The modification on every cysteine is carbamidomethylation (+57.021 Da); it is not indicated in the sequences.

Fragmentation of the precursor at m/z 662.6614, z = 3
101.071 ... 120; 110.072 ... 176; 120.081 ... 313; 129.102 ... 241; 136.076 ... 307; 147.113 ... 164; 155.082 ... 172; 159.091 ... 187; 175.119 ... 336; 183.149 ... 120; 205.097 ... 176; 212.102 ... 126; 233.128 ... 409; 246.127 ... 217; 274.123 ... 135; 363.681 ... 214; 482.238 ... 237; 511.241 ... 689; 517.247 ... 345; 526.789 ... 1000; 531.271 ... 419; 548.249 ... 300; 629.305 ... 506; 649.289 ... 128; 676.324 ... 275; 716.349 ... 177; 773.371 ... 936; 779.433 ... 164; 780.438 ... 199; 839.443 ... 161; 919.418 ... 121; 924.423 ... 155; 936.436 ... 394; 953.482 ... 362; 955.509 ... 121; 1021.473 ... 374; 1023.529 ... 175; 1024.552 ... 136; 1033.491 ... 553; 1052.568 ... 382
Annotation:
ion	m/z
y1 +R	175.119
y4 +PCV	531.271
y6 +GQ	716.349
y7 +G	773.371
y8 +Y	936.436
y9 +P	1033.491
y9^2+	517.247
b5	482.238
b6 +F	629.305
b7^2+ +P	363.681
b8 +I	839.443
b9 +N	953.482
y8-NH3	919.418
int NP	212.102
Imm-Q	101.071
Imm-H	110.072
Imm-F	120.081
Imm-Y	136.076
Candidate sequences:
- GTSHVFPINPYGGQPCVR, 0.99
Modified residues: only the fixed ones
Formula: C88H132N26O25S
Precursor error: +2.3 ppm
Matched intensity: 50%
Backbone bonds with an ion: 10 of 17
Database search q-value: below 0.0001
Protein's organism: Homo sapiens
Measured neutral mass: 1984.962 Da

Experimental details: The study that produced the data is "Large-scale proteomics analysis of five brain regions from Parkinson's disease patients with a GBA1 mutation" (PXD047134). This sample is of Homo sapiens origin. Recorded for this sample: material: brain tissue; clinical group: idiopathic Parkinson's disease. Cleaved with trypsin. Instrument: Q Exactive HF; fragmentation: HCD.